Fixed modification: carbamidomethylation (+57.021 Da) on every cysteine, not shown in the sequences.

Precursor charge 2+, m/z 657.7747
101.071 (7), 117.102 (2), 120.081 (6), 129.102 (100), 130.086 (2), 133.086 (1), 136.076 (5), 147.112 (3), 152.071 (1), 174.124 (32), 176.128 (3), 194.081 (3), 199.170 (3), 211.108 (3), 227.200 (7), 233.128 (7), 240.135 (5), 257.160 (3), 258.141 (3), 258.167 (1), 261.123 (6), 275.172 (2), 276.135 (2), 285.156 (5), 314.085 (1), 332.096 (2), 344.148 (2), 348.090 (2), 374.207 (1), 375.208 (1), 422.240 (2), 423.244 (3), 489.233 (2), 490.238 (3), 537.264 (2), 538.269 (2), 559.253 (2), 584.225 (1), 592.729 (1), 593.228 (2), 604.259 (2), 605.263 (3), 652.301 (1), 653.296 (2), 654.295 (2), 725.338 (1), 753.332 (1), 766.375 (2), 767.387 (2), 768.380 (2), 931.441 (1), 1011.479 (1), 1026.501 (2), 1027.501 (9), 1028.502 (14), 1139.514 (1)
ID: KEDTMMGEDMK
Assignment confidence: 90%
Mods: none
Elemental formula: C51H87N13O21S3
Matched intensity: 42%
Backbone bonds with an ion: 3 of 10
Neutral mass: 1313.535 Da
Order not shown by the fragments: K1-E2, D3-M5, M6-M10
Annotated peaks:
- 129.102: y1-H2O
- 130.086: y1-NH3
- 147.112: y1
- 240.135: b2-H2O
- 258.141: b2
- 261.123: y2-NH3
- 605.263: b5

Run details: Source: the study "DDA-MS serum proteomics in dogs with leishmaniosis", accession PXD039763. Organism of origin: Canis lupus familiaris. Recorded for this sample: material: serum; extract: SCX elution 100 mM NH4HCO3. The peptides come from proteins digested with trypsin. Acquisition instrument: Q Exactive.